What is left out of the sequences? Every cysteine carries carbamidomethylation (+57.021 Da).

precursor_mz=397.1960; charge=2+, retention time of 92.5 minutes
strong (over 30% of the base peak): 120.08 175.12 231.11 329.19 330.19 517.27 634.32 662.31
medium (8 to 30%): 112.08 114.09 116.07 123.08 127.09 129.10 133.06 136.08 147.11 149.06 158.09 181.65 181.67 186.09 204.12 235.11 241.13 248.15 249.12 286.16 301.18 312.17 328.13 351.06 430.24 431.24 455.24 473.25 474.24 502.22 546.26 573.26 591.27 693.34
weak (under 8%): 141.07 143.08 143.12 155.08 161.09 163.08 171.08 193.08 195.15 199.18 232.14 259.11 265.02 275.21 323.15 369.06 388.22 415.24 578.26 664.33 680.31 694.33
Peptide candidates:
#1 EFSTPGR	0.99
Modifications: none
Elemental formula: C34H52N10O12
Monoisotopic mass: 792.3766 Da
Mass error: +1.0 ppm
Intensity explained: 25%
Backbone bonds with an ion: 6 of 6
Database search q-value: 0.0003
From protein: 3'-phosphoadenosine 5'-phosphate phosphatase (cysQ, P9WKJ1)
Taxon: Mycobacterium tuberculosis
Assigned peaks: 329.19 y3 | 120.08 imm. F | 517.27 y5 | 175.12 y1 | 249.12 a2 | 312.17 y3-NH3 | 430.24 y4 | 158.09 y1-NH3 | 232.14 y2 | 259.11 b2-H2O | 664.33 y6

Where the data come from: Organism(s): Mycobacterium tuberculosis H37Rv. Protease used: trypsin. The peptides were measured on Orbitrap Eclipse.